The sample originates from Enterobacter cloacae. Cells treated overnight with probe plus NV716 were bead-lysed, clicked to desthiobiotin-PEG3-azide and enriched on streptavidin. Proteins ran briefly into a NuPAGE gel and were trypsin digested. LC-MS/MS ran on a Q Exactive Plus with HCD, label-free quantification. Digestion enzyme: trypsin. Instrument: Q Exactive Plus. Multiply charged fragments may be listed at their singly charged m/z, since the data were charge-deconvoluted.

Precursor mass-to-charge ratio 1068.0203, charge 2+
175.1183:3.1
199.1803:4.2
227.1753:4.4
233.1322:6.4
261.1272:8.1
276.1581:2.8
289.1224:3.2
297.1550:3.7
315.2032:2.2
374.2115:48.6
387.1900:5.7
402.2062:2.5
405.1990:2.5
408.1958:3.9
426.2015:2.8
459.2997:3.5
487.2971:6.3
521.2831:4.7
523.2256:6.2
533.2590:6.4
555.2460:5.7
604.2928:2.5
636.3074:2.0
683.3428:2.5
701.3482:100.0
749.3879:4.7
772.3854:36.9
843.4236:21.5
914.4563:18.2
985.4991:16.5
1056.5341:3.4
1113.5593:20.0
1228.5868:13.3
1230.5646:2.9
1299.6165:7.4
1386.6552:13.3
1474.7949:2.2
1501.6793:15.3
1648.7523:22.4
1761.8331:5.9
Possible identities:
1) LIM[+15.9949]IFDSADGAAAAAPAQEEK, confident
Modified residues: oxidation on M3
Formula: C92H147N23O33S
Mass error: +0.4 ppm
Intensity explained: 96%
Cleavages seen: 18 of 20
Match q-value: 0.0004
Precursor neutral mass: 2134.026 Da
Residues whose order the peaks leave open: E20-K21
Matched peaks: 701.3482 y6 | 374.2115 b3 | 772.3854 y7 | 1648.7523 y17 | 843.4236 y8 | 1113.5593 y12 | 914.4563 y9 | 985.4991 y10 | 1501.6793 y16 | 1386.6552 y15 | 1228.5868 y13 | 261.1272 int(IM[+15.9949]) | 1299.6165 y14 | 533.2590 y4 | 233.1322 int(IM[+15.9949]-CO) | 487.2971 b4 | 523.2256 int(M[+15.9949]IFD) | 1761.8331 y18 | 555.2460 int(PAQEE) | 387.1900 y3-H2O | 749.3879 b6 | 521.2831 int(IM[+15.9949]IF) | 227.1753 b2 | 199.1803 a2 | 408.1958 int(M[+15.9949]IF) | 297.1550 int(PAQ) | 459.2997 a4 | 1056.5341 y11 | 276.1581 y2 | 426.2015 int(PAQE) | 683.3428 y6-H2O | 405.1990 y3 | 604.2928 y5